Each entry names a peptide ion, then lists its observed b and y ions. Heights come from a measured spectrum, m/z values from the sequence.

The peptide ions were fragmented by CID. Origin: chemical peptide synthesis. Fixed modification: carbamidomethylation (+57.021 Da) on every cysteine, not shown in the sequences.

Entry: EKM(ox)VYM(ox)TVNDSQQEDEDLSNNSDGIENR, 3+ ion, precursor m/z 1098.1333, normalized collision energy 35
405.180	2	b3
418.204	48	y3
452.710	1	y8^2
458.201	2	b7^2
504.249	5	b4
507.735	1	b8^2
509.731	1	y9^2
531.289	8	y4
553.247	4	y10^2
588.310	100	y5
609.789	4	y11^2
622.270	5	b10^2
665.786	2	b11^2
667.312	12	b5
703.337	49	y6
729.816	3	b12^2
731.824	3	y13^2
790.369	73	y7
793.845	7	b13^2
814.347	16	b6
853.859	12	y15^2
858.366	17	b14^2
904.412	66	y8
915.395	18	b7
917.888	23	y16^2
980.401	26	b16^2
981.917	16	y17^2
1014.463	43	b8
1018.455	90	y9
1025.433	46	y18^2
1037.914	50	b17^2
1082.947	10	y19^2
1105.487	82	y10
1128.506	25	b9
1137.973	14	b19^2
1139.968	57	y20^2
1189.502	19	y21^2
1194.994	12	b20^2
1218.571	58	y11
1240.026	33	y22^2
1243.533	50	b10
1252.015	36	b21^2
1295.531	27	b22^2
1313.544	28	y23^2
1330.565	14	b11
1333.598	56	y12
1353.045	35	b23^2
1381.556	7	b24^2
1395.076	21	y24^2
1438.098	33	b25^2
1444.610	13	y25^2
1458.624	17	b12
1462.641	29	y13
1502.619	23	b26^2
1518.127	4	y26^2
1559.640	16	b27^2
1577.667	31	y14
1586.682	9	b13
1706.710	12	y15
1715.725	4	b14
1830.752	5	b15
1834.769	6	y16
1959.795	3	b16
1962.827	1	y17

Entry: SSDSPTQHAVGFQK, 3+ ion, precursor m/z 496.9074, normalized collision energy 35
147.113	3	y1
175.071	10	b2
290.098	4	b3
377.130	7	b4
393.716	3	y7^2
456.196	2	b9^2
474.183	1	b5
479.261	14	y4
505.731	2	b10^2
508.270	2	y9^2
556.796	29	y10^2
578.330	3	y5
600.312	31	y11^2
649.367	17	y6
657.826	100	y12^2
671.805	1	b13^2
701.341	10	y13^2
786.426	1	y7

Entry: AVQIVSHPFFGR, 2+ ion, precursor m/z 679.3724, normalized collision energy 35
232.140	5	y2
299.171	37	b3
368.211	3	b7^2
379.209	4	y3
412.255	26	b4
424.214	3	y7^2
473.748	4	y8^2
511.324	13	b5
526.277	6	y4
530.290	12	y9^2
563.806	2	b10^2
592.317	2	b11^2
594.320	36	y10^2
598.356	12	b6
623.330	92	y5
643.854	8	y11^2
735.415	19	b7
760.389	54	y6
832.468	3	b8
847.421	100	y7
946.489	65	y8
979.536	3	b9
1059.573	26	y9
1126.604	5	b10
1183.626	3	b11
1187.632	4	y10

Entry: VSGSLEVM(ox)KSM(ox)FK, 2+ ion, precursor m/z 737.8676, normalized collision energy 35
294.181	19	y2
331.161	12	b4
441.217	19	y3
444.245	12	b5
474.247	6	b9^2
516.249	6	y8^2
528.249	62	y4
572.791	19	y9^2
573.288	44	b6
591.281	19	b11^2
616.307	19	y10^2
644.817	75	y11^2
656.344	94	y5
664.815	31	b12^2
672.356	31	b7
688.333	100	y12^2
803.379	50	y6
819.392	6	b8
902.447	69	y7
947.487	25	b9
1031.490	50	y8
1034.519	12	b10
1144.574	19	y9
1181.554	25	b11
1328.622	19	b12

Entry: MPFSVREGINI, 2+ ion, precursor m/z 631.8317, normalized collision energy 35
229.101	5	b2
246.145	6	y2
359.229	4	y3
376.169	12	b3
444.251	1	y8^2
452.721	3	b8^2
463.201	2	b4
509.263	5	b9^2
517.785	11	y9^2
545.293	2	y5
562.269	3	b5
566.284	100	b10^2
701.394	11	y6
718.370	5	b6
800.462	8	y7
847.413	3	b7
887.495	20	y8
904.435	9	b8
1017.519	18	b9
1034.563	17	y9
1131.616	9	y10

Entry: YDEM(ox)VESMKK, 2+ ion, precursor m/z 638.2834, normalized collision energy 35
275.208	7	y2
279.098	21	b2
406.248	7	y3
408.140	14	b3
493.280	46	y4
499.238	100	y8^2
555.176	14	b4
556.752	43	y9^2
622.323	39	y5
654.244	7	b5
721.391	32	y6
783.287	11	b6
868.427	25	y7
997.469	21	y8
1001.359	11	b8
1112.496	7	y9
1129.454	7	b9

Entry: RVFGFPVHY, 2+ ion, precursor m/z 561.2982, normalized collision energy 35
182.081	1	y1
319.140	34	y2
352.698	4	b6^2
402.232	1	b7^2
403.245	1	b3
418.208	2	y3
460.267	1	b4
470.761	53	b8^2
515.261	12	y4
607.335	26	b5
662.330	1	y5
704.388	2	b6
803.456	100	b7
866.420	1	y7
940.515	2	b8

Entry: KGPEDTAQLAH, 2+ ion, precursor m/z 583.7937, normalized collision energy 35
227.114	13	y2
283.176	1	b3
340.198	5	y3
412.219	2	b4
442.709	1	y8^2
468.257	2	y4
470.740	8	b9^2
491.235	12	y9^2
506.259	8	b10^2
519.746	17	y10^2
527.246	13	b5
539.294	8	y5
628.294	2	b6
640.341	15	y6
699.331	5	b7
755.368	11	y7
827.389	11	b8
884.411	3	y8
940.473	20	b9
981.464	6	y9
1011.511	100	b10
1038.485	27	y10

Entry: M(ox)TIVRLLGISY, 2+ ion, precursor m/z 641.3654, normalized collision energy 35
182.081	1	y1
249.090	3	b2
269.113	43	y2
362.174	3	b3
382.197	2	y3
411.248	3	y7^2
422.260	2	b7^2
439.219	10	y4
450.770	8	b8^2
461.243	2	b4
507.312	33	b9^2
517.324	1	y9^2
550.828	28	b10^2
552.303	6	y5
567.848	17	y10^2
617.344	4	b5
665.387	2	y6
730.428	3	b6
821.488	4	y7
843.512	34	b7
900.534	12	b8
920.556	7	y8
1013.618	100	b9
1033.641	2	y9
1100.650	2	b10

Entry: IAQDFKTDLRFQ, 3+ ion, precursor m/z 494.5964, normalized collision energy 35
147.076	2	y1
185.128	11	b2
225.627	1	y3^2
294.145	3	y2
313.187	4	b3
339.682	3	y5^2
352.192	1	b6^2
390.206	3	y6^2
428.214	13	b4
450.246	9	y3
454.253	7	y7^2
460.230	28	b8^2
527.788	42	y8^2
563.330	10	y4
575.282	3	b5
585.301	22	y9^2
594.822	8	b10^2
649.330	100	y10^2
668.356	22	b11^2
678.357	3	y5
684.849	98	y11^2
703.377	2	b6
779.405	4	y6

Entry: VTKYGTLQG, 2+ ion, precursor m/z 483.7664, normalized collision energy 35
201.123	33	b2
204.098	12	y2
246.644	3	b4^2
317.182	8	y3
329.218	19	b3
382.221	2	b7^2
418.230	7	y4
434.232	7	y8^2
446.250	53	b8^2
475.251	83	y5
492.282	8	b4
549.303	11	b5
638.314	44	y6
650.351	13	b6
763.435	37	b7
766.409	100	y7
867.457	22	y8